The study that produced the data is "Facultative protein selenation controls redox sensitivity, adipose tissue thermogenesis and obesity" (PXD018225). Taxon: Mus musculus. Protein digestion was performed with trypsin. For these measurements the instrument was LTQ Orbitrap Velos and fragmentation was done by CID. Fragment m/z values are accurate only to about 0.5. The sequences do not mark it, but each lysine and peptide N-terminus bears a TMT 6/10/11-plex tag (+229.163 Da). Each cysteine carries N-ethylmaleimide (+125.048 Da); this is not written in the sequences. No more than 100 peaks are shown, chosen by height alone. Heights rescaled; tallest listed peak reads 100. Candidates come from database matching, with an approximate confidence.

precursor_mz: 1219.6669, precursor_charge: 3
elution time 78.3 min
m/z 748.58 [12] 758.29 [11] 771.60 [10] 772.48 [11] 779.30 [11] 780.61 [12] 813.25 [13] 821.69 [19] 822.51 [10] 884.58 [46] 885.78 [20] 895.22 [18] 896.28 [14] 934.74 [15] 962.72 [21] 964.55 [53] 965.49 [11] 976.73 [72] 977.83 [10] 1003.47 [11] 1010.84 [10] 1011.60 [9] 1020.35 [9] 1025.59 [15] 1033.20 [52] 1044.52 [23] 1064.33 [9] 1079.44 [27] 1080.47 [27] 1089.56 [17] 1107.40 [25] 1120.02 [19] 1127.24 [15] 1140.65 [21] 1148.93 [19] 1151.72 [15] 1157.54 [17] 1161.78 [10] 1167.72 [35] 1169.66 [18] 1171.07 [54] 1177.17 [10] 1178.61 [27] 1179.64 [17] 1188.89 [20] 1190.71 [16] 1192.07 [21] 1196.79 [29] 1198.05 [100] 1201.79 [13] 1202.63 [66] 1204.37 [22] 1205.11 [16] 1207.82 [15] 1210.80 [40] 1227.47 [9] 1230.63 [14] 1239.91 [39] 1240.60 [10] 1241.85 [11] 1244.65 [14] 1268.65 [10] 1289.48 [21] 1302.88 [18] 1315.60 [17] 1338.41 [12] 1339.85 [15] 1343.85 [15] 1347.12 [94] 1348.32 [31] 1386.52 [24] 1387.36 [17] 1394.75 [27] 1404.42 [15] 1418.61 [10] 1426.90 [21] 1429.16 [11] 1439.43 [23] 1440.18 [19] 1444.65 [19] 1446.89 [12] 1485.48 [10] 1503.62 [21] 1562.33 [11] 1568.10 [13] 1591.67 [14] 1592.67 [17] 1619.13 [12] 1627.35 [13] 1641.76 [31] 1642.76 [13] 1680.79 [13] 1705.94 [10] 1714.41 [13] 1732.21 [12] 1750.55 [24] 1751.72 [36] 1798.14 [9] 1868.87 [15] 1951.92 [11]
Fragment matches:
779.30	y4
964.55	y6
1079.44	y7
1178.61	y8
1315.60	y9
1444.65	y10
1591.67	y11
934.74	y13(2+)
771.60	b3
884.58	b4
1169.66	b7
1641.76	b12
821.69	b12(2+)
895.22	b13(2+)
1951.92	b14
976.73	b14(2+)
1033.20	b15(2+)
1171.07	b17(2+)
1239.91	b18(2+)
1289.48	b19(2+)
1347.12	b20(2+)
1439.43	b22(2+)
1394.75	b10-H2O or b21-H2O(2+)
885.78	b4 13C
965.49	y6 13C
1179.64	y8 13C
1592.67	y11 13C
1642.76	b12 13C
Best hit: ALKLPSTGEGTQFYLFEHVDNAQQFK with an M+1 precursor
Probability correct: 45%
Other contenders: ALKLPSTGEGTQFYLFEHVDN(+0.98)AQQFK, probability 10%; ALKLPSTGEGTQ(+0.98)FYLFEHVDNAQQFK, probability 10%; ALKLPSTGEGTQFYLFEHVDNAQ(+0.98)QFK, probability 5%; something unlisted, probability 30%
Observed mass: 3655.979 Da (M+1 peak)